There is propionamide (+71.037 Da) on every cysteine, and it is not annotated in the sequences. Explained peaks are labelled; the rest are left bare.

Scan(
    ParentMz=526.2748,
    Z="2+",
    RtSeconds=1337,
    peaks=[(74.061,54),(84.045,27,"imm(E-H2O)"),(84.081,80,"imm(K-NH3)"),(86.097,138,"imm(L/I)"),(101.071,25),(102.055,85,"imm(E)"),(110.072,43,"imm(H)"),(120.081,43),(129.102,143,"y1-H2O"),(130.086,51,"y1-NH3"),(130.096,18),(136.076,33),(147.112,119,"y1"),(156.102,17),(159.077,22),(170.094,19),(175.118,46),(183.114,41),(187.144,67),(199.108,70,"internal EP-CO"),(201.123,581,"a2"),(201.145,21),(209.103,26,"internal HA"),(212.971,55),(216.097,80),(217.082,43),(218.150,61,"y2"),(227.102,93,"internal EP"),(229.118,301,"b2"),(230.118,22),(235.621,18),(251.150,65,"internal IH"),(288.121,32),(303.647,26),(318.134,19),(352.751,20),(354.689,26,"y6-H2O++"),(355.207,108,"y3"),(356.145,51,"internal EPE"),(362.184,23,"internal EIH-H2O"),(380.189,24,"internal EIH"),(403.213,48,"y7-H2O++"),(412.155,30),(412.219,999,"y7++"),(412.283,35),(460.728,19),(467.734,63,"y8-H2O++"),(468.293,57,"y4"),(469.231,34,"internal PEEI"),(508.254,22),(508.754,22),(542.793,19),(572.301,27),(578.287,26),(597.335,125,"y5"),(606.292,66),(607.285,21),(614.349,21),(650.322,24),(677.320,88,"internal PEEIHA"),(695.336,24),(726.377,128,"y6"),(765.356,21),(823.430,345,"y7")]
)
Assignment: VEPEEIHAK, probability 99%
Modified residues: none
Molecular formula: C46H74N12O16
Calculated monoisotopic mass: 1050.5346 Da
Bonds covered: 7 of 8
Protein: Methanethiol oxidase (SELENBP1, Q2KJ32)
Cleavage: one end was not made by the enzyme
Order not shown by the fragments: V1-E2

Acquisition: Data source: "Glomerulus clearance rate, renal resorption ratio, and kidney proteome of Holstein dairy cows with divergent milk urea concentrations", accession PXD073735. Sample origin: Bos taurus. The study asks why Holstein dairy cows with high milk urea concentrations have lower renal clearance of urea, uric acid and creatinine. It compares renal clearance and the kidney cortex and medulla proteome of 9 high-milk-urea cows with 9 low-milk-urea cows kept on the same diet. The sample: strain: German Holstein; material: kidney cortex and medulla; medium: total mixed ration, 15% crude protein. Protein digestion was performed with trypsin. Analysis was carried out on Q Exactive HF.